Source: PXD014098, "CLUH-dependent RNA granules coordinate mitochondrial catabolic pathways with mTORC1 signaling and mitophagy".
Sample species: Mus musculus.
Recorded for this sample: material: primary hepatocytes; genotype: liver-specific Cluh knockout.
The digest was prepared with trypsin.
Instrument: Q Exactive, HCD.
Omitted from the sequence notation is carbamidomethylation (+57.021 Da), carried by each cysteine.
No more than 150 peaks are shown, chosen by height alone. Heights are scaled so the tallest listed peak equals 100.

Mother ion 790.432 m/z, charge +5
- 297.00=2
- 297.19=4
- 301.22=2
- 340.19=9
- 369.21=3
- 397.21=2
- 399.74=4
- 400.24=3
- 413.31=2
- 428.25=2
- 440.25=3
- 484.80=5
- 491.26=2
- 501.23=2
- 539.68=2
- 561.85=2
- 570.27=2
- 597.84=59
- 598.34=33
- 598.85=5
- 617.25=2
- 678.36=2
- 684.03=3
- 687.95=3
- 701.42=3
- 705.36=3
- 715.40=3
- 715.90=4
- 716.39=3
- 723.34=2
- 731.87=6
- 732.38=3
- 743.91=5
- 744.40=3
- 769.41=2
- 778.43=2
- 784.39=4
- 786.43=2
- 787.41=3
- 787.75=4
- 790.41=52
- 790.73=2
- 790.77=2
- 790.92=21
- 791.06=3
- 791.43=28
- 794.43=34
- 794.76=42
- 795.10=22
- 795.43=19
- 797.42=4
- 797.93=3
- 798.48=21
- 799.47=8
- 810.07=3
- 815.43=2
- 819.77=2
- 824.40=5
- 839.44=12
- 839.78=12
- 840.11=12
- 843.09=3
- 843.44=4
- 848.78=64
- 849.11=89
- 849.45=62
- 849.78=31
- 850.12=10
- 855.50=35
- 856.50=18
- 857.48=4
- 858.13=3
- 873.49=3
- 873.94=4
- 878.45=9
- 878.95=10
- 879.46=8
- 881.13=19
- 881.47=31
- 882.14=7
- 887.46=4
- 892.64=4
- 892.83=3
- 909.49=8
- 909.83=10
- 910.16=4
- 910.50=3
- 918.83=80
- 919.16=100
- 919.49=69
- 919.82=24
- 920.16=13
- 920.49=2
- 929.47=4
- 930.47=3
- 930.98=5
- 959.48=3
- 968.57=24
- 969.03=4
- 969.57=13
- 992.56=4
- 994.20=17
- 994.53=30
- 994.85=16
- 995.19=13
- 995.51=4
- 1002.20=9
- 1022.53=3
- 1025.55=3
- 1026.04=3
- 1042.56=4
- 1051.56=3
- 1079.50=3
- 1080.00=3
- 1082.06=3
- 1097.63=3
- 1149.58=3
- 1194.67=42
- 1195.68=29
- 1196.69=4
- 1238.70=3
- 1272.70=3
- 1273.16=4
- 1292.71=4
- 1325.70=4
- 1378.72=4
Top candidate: [Acetyl]-AAPAKGENLSLVVHGPGDIRLENYPIPELGPNDVLLK
Match probability: 0.90
Explained peaks:
int. PAK: 297.19
int. IPE: 340.19
y7++: 399.74
y7++ isotope: 400.24
y8++: 428.25
y9++: 484.80
b10++: 491.26
y11++: 597.84
y11++ isotope: 598.34
y11++ 2nd isotope: 598.85
y6: 701.42
b14++: 715.40
b14++ isotope: 715.90
b15++: 743.91
b15++ isotope: 744.40
b23+++: 794.43
b23+++ isotope: 794.76
b23+++ 2nd isotope: 795.10
b23+++ 3rd isotope: 795.43
y7: 798.48
b24+++: 848.78
b24+++ isotope: 849.11
b24+++ 2nd isotope: 849.45
b24+++ 3rd isotope: 849.78
y8: 855.50
y8 isotope: 856.50
b18++: 878.45
b18++ isotope: 878.95
b25+++: 881.13
b25+++ isotope: 881.47
b26+++: 918.83
b26+++ isotope: 919.16
b26+++ 2nd isotope: 919.49
b26+++ 3rd isotope: 919.82
y9: 968.57
y9 isotope: 969.57
b28+++: 994.20
y10: 1097.63
y11: 1194.67
y11 isotope: 1195.68
y11 2nd isotope: 1196.69
b13: 1292.71